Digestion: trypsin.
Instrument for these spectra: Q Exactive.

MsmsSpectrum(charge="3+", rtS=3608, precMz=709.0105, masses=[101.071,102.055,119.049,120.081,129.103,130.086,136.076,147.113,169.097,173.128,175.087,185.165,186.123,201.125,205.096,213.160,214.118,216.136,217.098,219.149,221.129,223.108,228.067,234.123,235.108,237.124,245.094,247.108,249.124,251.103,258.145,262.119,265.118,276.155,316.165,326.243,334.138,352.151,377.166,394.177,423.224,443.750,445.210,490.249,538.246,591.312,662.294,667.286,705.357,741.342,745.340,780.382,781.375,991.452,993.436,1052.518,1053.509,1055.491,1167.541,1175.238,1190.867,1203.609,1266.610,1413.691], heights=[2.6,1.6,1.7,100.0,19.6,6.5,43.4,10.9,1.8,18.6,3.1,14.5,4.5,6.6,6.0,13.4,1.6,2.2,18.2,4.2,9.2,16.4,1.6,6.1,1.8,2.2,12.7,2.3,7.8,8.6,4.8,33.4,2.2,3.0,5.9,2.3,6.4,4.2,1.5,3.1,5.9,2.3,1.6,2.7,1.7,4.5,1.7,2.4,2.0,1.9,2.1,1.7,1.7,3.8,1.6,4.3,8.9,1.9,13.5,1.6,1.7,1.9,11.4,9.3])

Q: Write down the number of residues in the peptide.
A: Peptide length = 18 residues.

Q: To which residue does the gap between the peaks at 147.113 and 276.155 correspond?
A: The spacing comes out at 129.042. That corresponds to glutamate (E), residue mass 129.043.

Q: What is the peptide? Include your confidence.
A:
#1 FNVSYTFVDGSKIEDFEK (confidence 99%)

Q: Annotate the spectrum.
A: [(102.055, "immonium E"), (120.081, "immonium F"), (129.103, "y1-H2O"), (130.086, "y1-NH3"), (136.076, "immonium Y"), (147.113, "y1"), (186.123, "internal NV-CO"), (214.118, "internal NV"), (216.136, "internal SK"), (221.129, "internal TF-CO"), (223.108, "internal SY-CO"), (234.123, "a2"), (237.124, "internal YT-CO"), (245.094, "b2-NH3"), (247.108, "internal YT-H2O"), (249.124, "internal TF"), (251.103, "internal SY"), (258.145, "y2-H2O"), (262.119, "b2"), (265.118, "internal YT"), (276.155, "y2"), (334.138, "internal SYT-H2O"), (352.151, "internal SYT"), (423.224, "y3"), (538.246, "y4"), (667.286, "y5"), (780.382, "y6"), (1052.518, "y9"), (1055.491, "b9-H2O"), (1167.541, "y10"), (1266.610, "y11"), (1413.691, "y12")]
Likely co-fragmented peptide: IVLVTDIGDIDDK (2+, m/z 708.39): b2 213.160, b3 326.243, y3 377.166, y4 490.249, y6 662.294, y9 991.452, y11 1203.609